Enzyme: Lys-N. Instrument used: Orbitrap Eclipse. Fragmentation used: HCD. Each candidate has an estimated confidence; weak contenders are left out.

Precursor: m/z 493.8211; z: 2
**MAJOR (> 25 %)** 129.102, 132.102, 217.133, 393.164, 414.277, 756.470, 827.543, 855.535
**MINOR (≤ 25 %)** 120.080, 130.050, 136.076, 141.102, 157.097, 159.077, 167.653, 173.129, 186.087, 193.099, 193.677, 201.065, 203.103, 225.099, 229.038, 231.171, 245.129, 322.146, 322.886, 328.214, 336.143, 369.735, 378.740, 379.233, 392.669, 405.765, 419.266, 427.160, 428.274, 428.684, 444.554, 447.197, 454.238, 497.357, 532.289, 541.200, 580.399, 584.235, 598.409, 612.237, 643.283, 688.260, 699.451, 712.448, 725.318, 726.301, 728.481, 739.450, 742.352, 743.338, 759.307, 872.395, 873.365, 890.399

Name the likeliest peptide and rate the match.
KRLVTTGVL [99%]

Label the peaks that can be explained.
132.102: y1
231.171: y2
497.357: b4
598.409: b5
699.451: b6
756.470: b7
378.740: b7^2
855.535: b8
428.274: b8^2
580.399: b5-H2O
739.450: b7-NH3
369.735: b7-H2O^2
419.266: b8-H2O^2
728.481: a7
827.543: a8

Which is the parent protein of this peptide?
Histone H1.0 (H1-0, P07305), residues 73 to 81.

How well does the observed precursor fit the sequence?
A theoretical m/z of 493.8215 puts the error at -0.8 ppm.

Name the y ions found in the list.
y1 and y2.